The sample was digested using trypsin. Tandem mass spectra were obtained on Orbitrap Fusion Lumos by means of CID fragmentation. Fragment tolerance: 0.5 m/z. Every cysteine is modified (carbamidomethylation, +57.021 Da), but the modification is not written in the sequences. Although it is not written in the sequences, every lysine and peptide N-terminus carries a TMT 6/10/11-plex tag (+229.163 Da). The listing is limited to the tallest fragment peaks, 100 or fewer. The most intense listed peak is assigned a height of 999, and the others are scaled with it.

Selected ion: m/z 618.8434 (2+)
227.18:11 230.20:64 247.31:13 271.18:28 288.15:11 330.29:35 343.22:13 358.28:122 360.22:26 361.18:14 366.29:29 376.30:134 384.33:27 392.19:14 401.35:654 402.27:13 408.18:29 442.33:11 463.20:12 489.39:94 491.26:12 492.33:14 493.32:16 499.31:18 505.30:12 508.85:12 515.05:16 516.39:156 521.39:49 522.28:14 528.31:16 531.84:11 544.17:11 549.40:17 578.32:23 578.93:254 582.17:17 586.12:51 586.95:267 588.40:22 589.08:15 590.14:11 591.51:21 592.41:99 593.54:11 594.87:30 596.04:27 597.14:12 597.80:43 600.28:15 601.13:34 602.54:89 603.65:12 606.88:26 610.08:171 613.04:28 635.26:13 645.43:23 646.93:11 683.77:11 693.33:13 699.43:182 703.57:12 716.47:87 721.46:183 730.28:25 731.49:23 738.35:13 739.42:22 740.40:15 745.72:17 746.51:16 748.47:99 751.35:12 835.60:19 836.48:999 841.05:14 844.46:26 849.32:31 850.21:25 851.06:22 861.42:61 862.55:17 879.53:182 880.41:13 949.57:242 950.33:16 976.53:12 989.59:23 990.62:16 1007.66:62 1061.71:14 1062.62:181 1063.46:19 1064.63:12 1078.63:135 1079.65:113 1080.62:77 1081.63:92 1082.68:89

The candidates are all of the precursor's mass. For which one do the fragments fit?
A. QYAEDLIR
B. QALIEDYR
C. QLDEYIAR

QYAEDLIR, labeled A.

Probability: 0.99
Fragment ions:
| m/z | ion |
|---|---|
| 836.48 | b5 |
| 401.35 | y3 |
| 949.57 | b6 |
| 721.46 | b4 |
| 699.43 | y6-NH3 |
| 879.53 | y7 |
| 1062.62 | b7 |
| 610.08 | precursor-H2O++ |
| 516.39 | y4 |
| 358.28 | b1 |
| 592.41 | b3 |
| 716.47 | y6 |
| 861.42 | y7-H2O |
| 521.39 | b2 |
| 330.29 | a1 |
| 271.18 | y2-NH3 |
| 384.33 | y3-NH3 |
| 645.43 | y5 |
| 1063.46 | b7 isotope |
| 862.55 | y7-H2O isotope |
| 522.28 | b2 isotope |
| 402.27 | y3 isotope |
| 880.41 | y7 isotope |
| 593.54 | b3 isotope |